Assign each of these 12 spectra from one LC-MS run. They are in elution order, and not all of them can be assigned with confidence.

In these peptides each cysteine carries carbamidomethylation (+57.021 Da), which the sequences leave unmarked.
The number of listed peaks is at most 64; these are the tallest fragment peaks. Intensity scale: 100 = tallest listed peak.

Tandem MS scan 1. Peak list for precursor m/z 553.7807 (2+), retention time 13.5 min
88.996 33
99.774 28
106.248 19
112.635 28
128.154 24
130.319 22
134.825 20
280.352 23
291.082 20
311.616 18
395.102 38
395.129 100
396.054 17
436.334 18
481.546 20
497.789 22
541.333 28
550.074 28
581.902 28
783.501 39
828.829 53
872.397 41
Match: not identified
Observed mass: 1105.547 Da

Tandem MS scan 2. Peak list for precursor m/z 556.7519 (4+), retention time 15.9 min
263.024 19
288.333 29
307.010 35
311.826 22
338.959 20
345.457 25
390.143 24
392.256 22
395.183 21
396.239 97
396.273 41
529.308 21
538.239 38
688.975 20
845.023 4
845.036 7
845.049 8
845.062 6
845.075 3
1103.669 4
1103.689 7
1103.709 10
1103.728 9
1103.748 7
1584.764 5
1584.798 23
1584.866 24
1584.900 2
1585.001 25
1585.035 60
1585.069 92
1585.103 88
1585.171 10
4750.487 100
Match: not identified
Observed mass: 2222.978 Da

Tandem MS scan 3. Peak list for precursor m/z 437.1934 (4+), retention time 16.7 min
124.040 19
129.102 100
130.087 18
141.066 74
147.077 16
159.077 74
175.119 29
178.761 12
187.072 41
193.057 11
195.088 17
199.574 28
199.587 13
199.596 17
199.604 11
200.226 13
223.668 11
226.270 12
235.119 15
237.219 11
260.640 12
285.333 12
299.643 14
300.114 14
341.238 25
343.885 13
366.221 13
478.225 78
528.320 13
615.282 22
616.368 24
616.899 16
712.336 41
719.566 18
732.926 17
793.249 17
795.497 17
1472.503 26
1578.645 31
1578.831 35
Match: GEDSSNHHGLPHSSER (0.90)
Theoretical neutral mass: 1744.7513 Da
Precursor error: -3.9 ppm
Cleavages seen: 5 of 15
Protein: C2H2-type domain-containing protein (A0A5K4F108)
Species: Schistosoma mansoni
Observed mass: 1744.744 Da
Fragment ions:
* 159.08 = a2
* 175.12 = y1
* 187.07 = b2
* 478.23 = y4
* 615.28 = y5
* 712.34 = y6

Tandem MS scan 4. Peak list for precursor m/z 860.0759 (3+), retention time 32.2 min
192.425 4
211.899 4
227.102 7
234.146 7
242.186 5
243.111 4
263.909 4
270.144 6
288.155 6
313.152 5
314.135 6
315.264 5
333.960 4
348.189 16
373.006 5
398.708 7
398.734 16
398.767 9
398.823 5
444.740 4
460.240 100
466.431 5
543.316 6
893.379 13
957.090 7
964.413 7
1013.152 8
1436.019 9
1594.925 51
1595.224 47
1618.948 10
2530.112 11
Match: IKPLTTVNSSDESNQADNNAMSNK (0.60) or anything else (0.40)
Observed mass: 2577.206 Da
Fragment ions:
* 242.19 = b2
* 348.19 = y3
* 893.38 = y8
* 964.41 = y9

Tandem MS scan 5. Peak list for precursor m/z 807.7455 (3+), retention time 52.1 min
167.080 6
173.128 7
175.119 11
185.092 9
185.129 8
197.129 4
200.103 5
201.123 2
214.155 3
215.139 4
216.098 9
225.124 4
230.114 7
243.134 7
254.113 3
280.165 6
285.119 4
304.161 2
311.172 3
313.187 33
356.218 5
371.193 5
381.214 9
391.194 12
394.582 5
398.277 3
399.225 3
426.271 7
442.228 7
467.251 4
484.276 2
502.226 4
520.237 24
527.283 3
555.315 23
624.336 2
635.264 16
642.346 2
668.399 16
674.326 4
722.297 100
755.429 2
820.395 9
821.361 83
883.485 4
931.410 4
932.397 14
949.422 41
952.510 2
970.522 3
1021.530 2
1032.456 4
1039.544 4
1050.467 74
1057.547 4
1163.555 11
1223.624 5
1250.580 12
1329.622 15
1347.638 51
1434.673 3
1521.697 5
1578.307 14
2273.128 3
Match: no confident match
Observed mass: 2420.215 Da

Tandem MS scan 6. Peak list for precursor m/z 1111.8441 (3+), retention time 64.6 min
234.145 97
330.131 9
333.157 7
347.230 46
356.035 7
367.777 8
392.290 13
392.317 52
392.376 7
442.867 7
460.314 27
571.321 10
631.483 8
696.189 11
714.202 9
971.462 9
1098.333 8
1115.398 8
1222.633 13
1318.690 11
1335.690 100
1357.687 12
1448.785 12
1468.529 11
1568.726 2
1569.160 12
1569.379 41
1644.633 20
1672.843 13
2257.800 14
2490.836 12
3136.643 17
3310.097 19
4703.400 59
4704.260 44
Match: no reliable match
Observed mass: 3332.510 Da

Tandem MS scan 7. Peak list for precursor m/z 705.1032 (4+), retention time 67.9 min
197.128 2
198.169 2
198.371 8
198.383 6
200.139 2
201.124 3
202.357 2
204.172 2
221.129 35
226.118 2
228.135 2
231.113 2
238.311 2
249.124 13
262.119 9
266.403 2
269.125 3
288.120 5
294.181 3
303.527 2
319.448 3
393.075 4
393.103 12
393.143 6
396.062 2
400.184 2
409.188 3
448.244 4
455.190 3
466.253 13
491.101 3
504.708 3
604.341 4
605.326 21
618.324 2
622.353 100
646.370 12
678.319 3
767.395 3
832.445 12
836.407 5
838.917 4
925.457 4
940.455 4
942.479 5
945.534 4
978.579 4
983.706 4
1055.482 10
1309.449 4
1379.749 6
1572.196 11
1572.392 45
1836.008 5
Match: TFFNIFTAAAGPGNADCVILDPHGRR (0.60) or anything else (0.40)
Observed mass: 2816.384 Da
Fragment ions:
* 200.14 = int. NI-CO
* 221.13 = a2
* 226.12 = int. AGP
* 228.14 = int. NI
* 231.11 = b2-H2O
* 249.12 = b2
* 262.12 = int. FN
* 269.13 = int. PGN
* 409.19 = int. FFN
* 448.24 = int. PHGR
* 455.19 = int. PGNAD
* 605.33 = y5-NH3
* 622.35 = y5
* 832.45 = y7-H2O
* 838.92 = y15 2+
* 925.46 = b8-NH3
* 942.48 = b8
* 945.53 = y8-H2O

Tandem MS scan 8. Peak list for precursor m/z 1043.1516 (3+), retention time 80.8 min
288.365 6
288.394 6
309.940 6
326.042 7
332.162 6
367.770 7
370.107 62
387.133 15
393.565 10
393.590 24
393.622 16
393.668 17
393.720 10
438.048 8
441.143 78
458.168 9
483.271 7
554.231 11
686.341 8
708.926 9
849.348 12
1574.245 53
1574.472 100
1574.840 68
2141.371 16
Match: unknown
Observed mass: 3126.433 Da

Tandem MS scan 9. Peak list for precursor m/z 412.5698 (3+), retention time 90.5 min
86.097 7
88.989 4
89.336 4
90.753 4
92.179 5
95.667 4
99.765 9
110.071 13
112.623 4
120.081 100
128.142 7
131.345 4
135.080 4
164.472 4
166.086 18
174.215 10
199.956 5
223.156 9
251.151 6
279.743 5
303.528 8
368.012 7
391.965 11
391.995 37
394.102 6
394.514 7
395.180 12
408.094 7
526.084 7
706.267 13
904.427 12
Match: HLGGKLLGFFF (0.40) or anything else (0.60)
Observed mass: 1234.688 Da
Fragment ions:
* 86.10 = immonium L/I
* 110.07 = immonium H
* 120.08 = immonium F
* 166.09 = y1
* 223.16 = a2
* 251.15 = b2

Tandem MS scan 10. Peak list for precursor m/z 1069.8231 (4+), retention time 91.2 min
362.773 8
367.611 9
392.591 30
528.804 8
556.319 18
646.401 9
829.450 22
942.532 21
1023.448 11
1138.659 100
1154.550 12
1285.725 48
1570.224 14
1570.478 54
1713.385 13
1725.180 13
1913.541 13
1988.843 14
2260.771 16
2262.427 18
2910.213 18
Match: unassigned
Observed mass: 4275.263 Da

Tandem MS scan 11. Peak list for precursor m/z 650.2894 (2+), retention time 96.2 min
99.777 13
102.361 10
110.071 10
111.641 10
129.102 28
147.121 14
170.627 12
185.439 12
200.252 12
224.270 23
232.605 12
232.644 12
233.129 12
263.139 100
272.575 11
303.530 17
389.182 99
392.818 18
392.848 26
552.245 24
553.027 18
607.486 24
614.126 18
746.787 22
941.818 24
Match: KPHACHFCDK (0.60) or anything else (0.40)
Observed mass: 1298.564 Da
Fragment ions:
* 110.07 = immonium H
* 129.10 = y1-H2O

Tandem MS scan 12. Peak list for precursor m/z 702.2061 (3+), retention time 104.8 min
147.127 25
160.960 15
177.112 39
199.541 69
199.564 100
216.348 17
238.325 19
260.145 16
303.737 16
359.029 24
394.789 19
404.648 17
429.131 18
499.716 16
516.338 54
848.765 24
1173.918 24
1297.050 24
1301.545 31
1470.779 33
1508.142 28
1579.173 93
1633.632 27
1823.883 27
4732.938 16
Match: no peptide assigned
Observed mass: 2103.596 Da

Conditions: The specimen is from Schistosoma mansoni. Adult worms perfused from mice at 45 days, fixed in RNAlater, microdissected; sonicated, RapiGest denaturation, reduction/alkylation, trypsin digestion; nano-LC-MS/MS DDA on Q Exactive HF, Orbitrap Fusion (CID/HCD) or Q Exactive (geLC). Recorded for this sample: material: esophageal fragment; time: adult, 45 days after mouse infection. The digesting enzyme was trypsin.